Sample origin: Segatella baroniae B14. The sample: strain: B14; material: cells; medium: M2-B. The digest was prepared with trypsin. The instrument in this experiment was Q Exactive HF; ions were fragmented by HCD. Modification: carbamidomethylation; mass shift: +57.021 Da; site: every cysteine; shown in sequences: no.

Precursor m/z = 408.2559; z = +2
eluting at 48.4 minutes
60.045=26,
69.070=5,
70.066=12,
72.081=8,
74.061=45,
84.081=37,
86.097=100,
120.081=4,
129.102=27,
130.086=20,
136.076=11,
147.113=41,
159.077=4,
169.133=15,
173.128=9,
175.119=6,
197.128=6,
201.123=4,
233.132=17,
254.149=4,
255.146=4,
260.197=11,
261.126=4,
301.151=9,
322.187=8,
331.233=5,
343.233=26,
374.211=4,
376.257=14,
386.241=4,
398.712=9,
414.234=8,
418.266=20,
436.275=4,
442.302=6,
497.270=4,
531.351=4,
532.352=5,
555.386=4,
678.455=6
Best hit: M[+15.9949]IIVPVK (99%)
Modified residues: oxidation on M1 | Formula: C38H70N8O9S | Calculated monoisotopic mass: 814.4986 Da | Mass error: -1.7 ppm | Share of listed intensity explained: 58% | Cleavages seen: 4 of 6 | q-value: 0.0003 | Residues whose order the peaks leave open: M1-I2, P5-V6
Fragment annotation: 147.11: y1; 343.23: y3; 442.30: y4; 555.39: y5; 261.13: b2; 374.21: b3; 129.10: y1-H2O; 130.09: y1-NH3; 197.13: b2-CH4SO; 233.13: a2; 376.26: precursor-CH4SO^2; 70.07: imm(P); 72.08: imm(V); 84.08: imm(K-NH3); 86.10: imm(L/I)
Probably co-isolated: KGDLTSSISAIK (3+, m/z 407.23): 260.20: y2; 301.15: b3; 331.23: y3; 414.23: b4; 418.27: y4; 531.35: y5